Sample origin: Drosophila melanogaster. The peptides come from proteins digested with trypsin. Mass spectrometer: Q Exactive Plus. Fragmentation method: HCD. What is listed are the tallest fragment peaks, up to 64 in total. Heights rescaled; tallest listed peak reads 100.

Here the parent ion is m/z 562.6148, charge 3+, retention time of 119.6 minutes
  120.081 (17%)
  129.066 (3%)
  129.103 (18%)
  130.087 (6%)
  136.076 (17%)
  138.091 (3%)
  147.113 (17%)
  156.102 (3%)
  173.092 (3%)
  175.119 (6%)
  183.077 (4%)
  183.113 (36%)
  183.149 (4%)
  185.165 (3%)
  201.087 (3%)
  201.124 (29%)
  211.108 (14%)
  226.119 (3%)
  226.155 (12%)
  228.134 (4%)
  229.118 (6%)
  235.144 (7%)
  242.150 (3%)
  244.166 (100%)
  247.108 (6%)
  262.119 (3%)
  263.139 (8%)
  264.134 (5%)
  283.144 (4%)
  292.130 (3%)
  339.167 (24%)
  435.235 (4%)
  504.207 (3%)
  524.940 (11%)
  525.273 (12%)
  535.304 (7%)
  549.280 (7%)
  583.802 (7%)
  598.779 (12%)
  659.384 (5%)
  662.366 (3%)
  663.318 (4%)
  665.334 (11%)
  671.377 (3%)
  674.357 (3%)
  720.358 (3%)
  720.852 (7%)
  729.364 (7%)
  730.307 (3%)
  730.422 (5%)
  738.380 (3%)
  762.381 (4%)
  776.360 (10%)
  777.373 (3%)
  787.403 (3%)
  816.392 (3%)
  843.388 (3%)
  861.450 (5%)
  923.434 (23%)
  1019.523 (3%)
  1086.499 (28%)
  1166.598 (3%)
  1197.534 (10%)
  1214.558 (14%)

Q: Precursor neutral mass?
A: Multiplying (m/z − 1.00728) by 3 gives a neutral mass of 1684.823 Da.

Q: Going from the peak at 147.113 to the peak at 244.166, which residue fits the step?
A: The observed gap, 97.053, agrees with the residue mass of proline (P), 97.053.

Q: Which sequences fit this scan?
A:
1. EVQYFNNYLRDPK: secure, 99%

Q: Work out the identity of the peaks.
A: imm(F) = 120.081; y1-18 = 129.103; y1-17 = 130.087; imm(Y) = 136.076; y1 = 147.113; a2 = 201.124; b2-18 = 211.108; y2-18 = 226.155; internal VQ = 228.134; b2 = 229.118; y2 = 244.166; internal FN = 262.119; internal QY-28 = 264.134; internal QY = 292.130; b3-18 = 339.167; y9^2 = 583.802; y10^2 = 665.334; y11-18^2 = 720.358; y11-17^2 = 720.852; y11^2 = 729.364; y8 = 1019.523; y9 = 1166.598

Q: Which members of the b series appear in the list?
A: b2.

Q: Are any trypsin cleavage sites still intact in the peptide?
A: After R10; 1 in total.

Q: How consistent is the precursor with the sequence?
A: Using the theoretical m/z of 562.6142, one obtains an error of +1.0 ppm.